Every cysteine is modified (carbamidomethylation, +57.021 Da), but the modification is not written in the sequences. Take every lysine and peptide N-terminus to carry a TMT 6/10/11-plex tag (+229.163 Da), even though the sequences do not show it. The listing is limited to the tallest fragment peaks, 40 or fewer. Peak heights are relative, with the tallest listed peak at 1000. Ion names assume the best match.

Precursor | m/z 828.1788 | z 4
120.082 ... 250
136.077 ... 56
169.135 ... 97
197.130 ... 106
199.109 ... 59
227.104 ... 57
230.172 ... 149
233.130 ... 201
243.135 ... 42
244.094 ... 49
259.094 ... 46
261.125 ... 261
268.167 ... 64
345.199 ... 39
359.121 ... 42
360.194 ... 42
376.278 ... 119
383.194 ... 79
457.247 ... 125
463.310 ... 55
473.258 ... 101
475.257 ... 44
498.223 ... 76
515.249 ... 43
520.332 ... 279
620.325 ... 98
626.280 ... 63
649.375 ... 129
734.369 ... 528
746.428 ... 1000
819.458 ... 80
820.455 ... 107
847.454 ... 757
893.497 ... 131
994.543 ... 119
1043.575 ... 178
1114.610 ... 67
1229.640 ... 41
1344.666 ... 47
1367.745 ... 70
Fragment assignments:
y1 +K 376.278
y2 +S 463.310
y3 +G 520.332
y4 +E 649.375
y5 +P 746.428
y6 +F 893.497
y7 +T 994.543
y10 +PYI 1367.745
b1 +D 345.199
b2 +Q 473.258
b3 +F 620.325
b4 +N 734.369
b5 +L 847.454
b7 +PV 1043.575
b8 +A 1114.610
b9 +D 1229.640
b10 +D 1344.666
a5 819.458
internal-PV-CO 169.135
internal-PV 197.130
internal-PE-CO 199.109
internal-PE 227.104
internal-PY-CO 233.130
internal-LE 243.135
internal-DQ 244.094
internal-EE 259.094
internal-PY 261.125
internal-PVA 268.167
internal-DDQ 359.121
internal-VPY 360.194
internal-PVAD 383.194
internal-PYIT 475.257
internal-PVADD 498.223
internal-PVADDQ 626.280
imm(F) 120.082
imm(Y) 136.077
intact tag 230.172
Ranking:
1. DQFNLPVADDQLEEVPYITFPEGSK [0.50]
2. DQFNIPVADDQLEEVPYITFPEGSK [0.50]

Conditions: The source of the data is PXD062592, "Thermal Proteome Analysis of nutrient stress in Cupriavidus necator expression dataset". Sample from Cupriavidus necator H16. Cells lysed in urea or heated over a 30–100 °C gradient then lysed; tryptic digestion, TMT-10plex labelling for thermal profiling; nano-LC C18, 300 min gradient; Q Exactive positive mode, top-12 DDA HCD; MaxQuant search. Conditions of this sample: strain: H16; material: cells. The peptides result from digestion with trypsin. For these measurements the instrument was Q Exactive. Fragment m/z values are singly charged equivalents where a charge could be assigned, and as recorded otherwise.